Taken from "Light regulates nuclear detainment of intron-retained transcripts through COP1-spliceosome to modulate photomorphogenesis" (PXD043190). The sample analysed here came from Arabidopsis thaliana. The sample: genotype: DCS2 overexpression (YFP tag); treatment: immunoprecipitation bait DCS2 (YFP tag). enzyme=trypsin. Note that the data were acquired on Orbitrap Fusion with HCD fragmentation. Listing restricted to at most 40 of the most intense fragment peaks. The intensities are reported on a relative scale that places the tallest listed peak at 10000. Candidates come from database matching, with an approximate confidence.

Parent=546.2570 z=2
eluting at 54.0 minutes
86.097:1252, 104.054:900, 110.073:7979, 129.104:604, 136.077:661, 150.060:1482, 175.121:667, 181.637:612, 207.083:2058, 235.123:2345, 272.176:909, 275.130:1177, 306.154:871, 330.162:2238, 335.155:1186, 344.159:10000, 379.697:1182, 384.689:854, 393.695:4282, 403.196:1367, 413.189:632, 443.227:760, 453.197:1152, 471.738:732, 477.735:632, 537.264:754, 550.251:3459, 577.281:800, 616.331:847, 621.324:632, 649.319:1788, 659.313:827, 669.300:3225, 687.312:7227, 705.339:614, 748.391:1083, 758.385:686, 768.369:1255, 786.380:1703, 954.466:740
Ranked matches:
* HPWEHVVGM (0.99)
PTMs: none
Mass error: -2.2 ppm
Explained intensity: 83%
Bonds covered: 7 of 8
Neutral mass: 1090.499 Da
Termini: one end was not made by the enzyme
Matched peaks: 344.159 is b5²⁺, 110.073 is imm. H, 687.312 is b5, 393.695 is b6²⁺, 550.251 is b4, 669.300 is b5-H2O, 235.123 is b2, 207.083 is y2, 649.319 is internal PWEHV, 786.380 is b6, 150.060 is y1, 403.196 is b3-H2O, 768.369 is b6-H2O, 335.155 is b5-H2O²⁺, 453.197 is internal WEH, 748.391 is internal PWEHVV, 104.054 is imm. M, 306.154 is y3, 384.689 is b6-H2O²⁺, 659.313 is a5, 443.227 is b7²⁺, 537.264 is prec-H2O²⁺, 954.466 is y8, 471.738 is b8²⁺, 758.385 is a6, 413.189 is internal PWE, 477.735 is y8²⁺